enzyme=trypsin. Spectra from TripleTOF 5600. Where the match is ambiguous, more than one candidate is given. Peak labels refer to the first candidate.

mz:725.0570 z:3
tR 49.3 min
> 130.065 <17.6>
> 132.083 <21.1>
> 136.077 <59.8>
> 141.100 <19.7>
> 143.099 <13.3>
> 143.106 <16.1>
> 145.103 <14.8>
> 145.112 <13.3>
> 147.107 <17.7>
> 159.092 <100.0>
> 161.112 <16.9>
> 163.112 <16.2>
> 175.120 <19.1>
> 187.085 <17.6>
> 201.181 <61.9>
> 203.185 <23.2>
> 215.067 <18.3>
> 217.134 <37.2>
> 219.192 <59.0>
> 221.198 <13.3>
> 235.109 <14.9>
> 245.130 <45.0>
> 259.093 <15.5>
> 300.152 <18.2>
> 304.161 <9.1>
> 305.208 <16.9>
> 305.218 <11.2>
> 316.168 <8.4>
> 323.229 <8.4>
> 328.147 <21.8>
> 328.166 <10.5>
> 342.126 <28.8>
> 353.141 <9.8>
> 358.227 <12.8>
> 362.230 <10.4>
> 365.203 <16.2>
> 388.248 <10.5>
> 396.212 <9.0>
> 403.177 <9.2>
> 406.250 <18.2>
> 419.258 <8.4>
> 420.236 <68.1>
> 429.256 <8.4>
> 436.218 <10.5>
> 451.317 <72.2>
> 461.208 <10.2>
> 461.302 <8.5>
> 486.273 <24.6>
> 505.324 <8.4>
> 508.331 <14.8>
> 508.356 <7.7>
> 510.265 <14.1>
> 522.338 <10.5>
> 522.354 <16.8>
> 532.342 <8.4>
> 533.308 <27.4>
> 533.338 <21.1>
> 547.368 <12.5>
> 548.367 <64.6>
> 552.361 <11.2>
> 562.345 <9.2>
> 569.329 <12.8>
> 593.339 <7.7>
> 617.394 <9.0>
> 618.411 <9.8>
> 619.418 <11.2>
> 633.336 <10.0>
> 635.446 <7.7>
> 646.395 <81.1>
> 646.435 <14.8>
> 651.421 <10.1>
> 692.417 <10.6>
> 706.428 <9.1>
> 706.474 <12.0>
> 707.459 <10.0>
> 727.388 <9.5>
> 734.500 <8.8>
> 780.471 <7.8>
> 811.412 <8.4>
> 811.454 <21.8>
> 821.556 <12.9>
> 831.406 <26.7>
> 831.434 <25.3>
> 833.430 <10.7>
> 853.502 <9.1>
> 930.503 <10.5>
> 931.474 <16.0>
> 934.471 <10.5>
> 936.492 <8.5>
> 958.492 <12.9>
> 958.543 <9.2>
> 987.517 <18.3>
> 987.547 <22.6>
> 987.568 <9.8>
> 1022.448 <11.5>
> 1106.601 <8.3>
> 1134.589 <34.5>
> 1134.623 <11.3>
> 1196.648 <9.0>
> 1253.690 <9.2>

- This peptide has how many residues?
  It contains 13 residues.

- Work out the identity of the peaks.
  Imm-W 159.092
b3 646.395
y1 451.317
b1 420.236
y2 548.367
b7 1134.589
PED internal 342.126
b6 987.517
intact tag 305.208
y3 619.418
a3 618.411
y4 706.428
y5 853.502
a2 505.324
a7 1106.601

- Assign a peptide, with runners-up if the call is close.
  1) (+304.21)-DLLPEDFWFSAPK(+304.21): 0.99

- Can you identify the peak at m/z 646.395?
  m/z 646.395: b3, the first 3 residues (DLL), charge 1+.

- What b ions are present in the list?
  b1, b3, b6 and b7.

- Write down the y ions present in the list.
  y1, y2, y3, y4 and y5.